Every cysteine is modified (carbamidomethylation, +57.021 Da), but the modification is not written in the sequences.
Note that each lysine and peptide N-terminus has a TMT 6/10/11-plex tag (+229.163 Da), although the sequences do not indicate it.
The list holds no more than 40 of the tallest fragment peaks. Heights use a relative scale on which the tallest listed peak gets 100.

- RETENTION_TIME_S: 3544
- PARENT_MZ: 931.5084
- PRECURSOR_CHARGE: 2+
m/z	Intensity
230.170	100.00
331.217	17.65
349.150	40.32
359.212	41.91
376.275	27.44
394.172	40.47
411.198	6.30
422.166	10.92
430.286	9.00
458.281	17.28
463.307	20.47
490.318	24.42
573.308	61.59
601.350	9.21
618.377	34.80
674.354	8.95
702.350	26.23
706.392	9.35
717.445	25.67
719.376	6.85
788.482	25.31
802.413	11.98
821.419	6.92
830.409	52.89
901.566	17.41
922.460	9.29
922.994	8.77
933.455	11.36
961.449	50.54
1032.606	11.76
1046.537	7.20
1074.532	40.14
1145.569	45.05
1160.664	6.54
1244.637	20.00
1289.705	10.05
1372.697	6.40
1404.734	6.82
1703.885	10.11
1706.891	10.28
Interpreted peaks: cleaved tag 230.170, a1 331.217, b1 359.212, y1 376.275, a2 430.286, b2 458.281, y2 490.318, b3 573.308, y3-NH3 601.350, y3 618.377, a4 674.354, b4 702.350, y4 717.445, y5 788.482, a5 802.413, b5 830.409, y6 901.566, prec-NH3²⁺ 922.994, a6 933.455, b6 961.449, y7 1032.606, a7 1046.537, b7 1074.532, b8 1145.569, y8 1160.664, b9 1244.637, y9 1289.705, b10 1372.697, y10 1404.734
Ranking:
1. EVDEQMLAVQNK, probability 0.99
PTMs: only the fixed ones; Formula: C74[13C]8H138N18[15N]2O26S; Theoretical neutral mass: 1861.0021 Da; Error: +0.1 ppm; Explained intensity: 81%; Bonds covered: 11 of 11; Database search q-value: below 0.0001; From protein: Tubulin beta-3 chain (betaTub60D, P08841); Position in protein: 331-342; Protein's organism: Drosophila melanogaster; Neutral mass: 1861.002 Da; Stretches of unproven order: none

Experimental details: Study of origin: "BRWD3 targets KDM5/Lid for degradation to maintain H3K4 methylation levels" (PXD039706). This sample is of Drosophila melanogaster origin. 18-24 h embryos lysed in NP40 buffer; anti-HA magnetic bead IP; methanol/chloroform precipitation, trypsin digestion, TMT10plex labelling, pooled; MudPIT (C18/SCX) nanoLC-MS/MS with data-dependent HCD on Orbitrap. Sample details: material: embryos; time: 18-24 h after egg laying; extract: anti-HA immunoprecipitation; mixed conditions: BRWD3-HA IP and Oregon-R control IP, 3 replicates each. Enzyme: trypsin. Instrument: Orbitrap Fusion; fragmentation: HCD.